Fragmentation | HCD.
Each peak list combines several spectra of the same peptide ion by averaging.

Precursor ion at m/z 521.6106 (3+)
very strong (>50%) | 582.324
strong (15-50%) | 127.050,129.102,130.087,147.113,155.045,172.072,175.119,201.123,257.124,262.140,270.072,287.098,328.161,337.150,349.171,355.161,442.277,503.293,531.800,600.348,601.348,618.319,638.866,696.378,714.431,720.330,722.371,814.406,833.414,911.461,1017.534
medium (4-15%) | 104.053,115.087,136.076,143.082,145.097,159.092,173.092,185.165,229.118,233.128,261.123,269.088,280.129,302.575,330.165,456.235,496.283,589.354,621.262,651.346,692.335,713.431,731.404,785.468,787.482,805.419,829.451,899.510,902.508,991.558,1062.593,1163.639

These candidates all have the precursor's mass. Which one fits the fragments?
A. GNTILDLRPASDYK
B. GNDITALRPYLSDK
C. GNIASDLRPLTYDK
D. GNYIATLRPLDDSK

GNDITALRPYLSDK, candidate B. Number of matched b and y ions: 3 for A, 15 for B, 6 for C and 4 for D.

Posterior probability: 0.99
Ion assignments: 147.113 (y1 +K); 262.140 (y2 +D); 349.171 (y3 +S); 722.371 (y6 +PYL); 991.558 (y8 +LR); 496.283 (y8++); 1062.593 (y9 +A); 531.800 (y9++); 1163.639 (y10 +T); 582.324 (y10++); 638.866 (y11++ +I); 696.378 (y12++ +D); 172.072 (b2 +GN); 287.098 (b3 +D); 651.346 (b12++); 129.102 (y1-H2O); 130.087 (y1-NH3); 155.045 (b2-NH3); 269.088 (b3-H2O); 270.072 (b3-NH3); 145.097 (internal TA-CO); 173.092 (internal TA); 201.123 (internal LS); 229.118 (internal DI); 233.128 (internal PY-CO); 261.123 (internal PY); 330.165 (internal DIT); 442.277 (internal TALR); 136.076 (immonium Y)